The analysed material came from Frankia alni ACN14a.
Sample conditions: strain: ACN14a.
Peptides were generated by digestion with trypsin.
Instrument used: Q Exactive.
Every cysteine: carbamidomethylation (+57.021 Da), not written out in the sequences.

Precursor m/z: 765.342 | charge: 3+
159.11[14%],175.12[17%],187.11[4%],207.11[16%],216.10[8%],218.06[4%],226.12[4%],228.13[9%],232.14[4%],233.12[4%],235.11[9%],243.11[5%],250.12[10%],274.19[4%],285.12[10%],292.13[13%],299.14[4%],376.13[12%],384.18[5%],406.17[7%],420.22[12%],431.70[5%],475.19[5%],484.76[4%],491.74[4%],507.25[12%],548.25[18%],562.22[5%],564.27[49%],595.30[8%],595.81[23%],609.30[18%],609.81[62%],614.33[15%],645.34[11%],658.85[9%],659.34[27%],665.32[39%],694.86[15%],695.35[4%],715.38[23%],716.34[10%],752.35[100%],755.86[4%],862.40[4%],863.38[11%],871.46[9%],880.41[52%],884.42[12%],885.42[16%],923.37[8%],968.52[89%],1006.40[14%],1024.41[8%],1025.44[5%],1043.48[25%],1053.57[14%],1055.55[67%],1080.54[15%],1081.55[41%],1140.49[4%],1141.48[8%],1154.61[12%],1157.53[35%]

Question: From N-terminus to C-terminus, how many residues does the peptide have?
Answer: It contains 22 residues.

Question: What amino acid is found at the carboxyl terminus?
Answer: The residue is arginine (R).

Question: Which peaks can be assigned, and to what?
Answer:
175.12,y_1
207.11,a_2
216.10,internal QS
228.13,internal IN
232.14,y_2
235.11,b_2
243.11,internal QN
292.13,internal YQ
376.13,internal ACSG
406.17,internal YQN
420.22,y_4
431.70,y_9-H2O(2+)
507.25,y_5
548.25,b_5
564.27,y_6
665.32,y_7
752.35,y_8
862.40,y_9-H2O
863.38,y_9-NH3
880.41,y_9
923.37,b_9
1006.40,b_10-H2O
1024.41,b_10
1043.48,y_10
1140.49,y_11-NH3
1157.53,y_11

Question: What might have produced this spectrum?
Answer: AYQNACSGATINYQSTGSSTGR [0.99]